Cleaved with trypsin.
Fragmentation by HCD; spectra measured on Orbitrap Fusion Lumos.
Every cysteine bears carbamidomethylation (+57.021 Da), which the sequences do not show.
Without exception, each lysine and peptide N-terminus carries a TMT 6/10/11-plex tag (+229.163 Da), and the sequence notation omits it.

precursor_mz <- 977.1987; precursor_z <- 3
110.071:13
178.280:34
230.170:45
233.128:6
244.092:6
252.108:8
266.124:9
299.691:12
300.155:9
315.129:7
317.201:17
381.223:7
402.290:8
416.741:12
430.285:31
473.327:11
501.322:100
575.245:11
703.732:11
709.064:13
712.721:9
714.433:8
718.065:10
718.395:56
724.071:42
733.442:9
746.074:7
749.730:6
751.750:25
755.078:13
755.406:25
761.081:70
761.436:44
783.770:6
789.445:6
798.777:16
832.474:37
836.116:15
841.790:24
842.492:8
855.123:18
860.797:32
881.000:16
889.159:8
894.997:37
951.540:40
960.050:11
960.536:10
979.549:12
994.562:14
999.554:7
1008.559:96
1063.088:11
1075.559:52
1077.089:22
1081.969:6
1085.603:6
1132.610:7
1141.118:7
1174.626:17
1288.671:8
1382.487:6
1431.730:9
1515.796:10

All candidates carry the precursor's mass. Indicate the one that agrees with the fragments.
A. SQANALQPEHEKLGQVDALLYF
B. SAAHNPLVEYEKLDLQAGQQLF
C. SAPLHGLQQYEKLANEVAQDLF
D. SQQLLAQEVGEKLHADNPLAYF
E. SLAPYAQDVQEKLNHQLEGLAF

E, sequence SLAPYAQDVQEKLNHQLEGLAF.

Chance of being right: 99%
Annotated peaks: 317.20 (b1); 430.29 (b2); 501.32 (b3); 761.44 (b5); 832.47 (b6); 960.54 (b7); 1075.56 (b8); 1174.63 (b9); 1431.73 (b11); 895.00 (b12^2+); 951.54 (b13^2+); 1008.56 (b14^2+); 1077.09 (b15^2+); 1141.12 (b16^2+); 999.55 (b14-H2O^2+); 1132.61 (b16-NH3^2+); 402.29 (a2); 473.33 (a3); 733.44 (a5); 244.09 (int QD); 252.11 (int NH); 266.12 (int HQ); 300.16 (int LEG); 315.13 (int AQD); 575.25 (int PYAQD); 714.43 (int VQEK); 110.07 (immonium H); 230.17 (whole tag)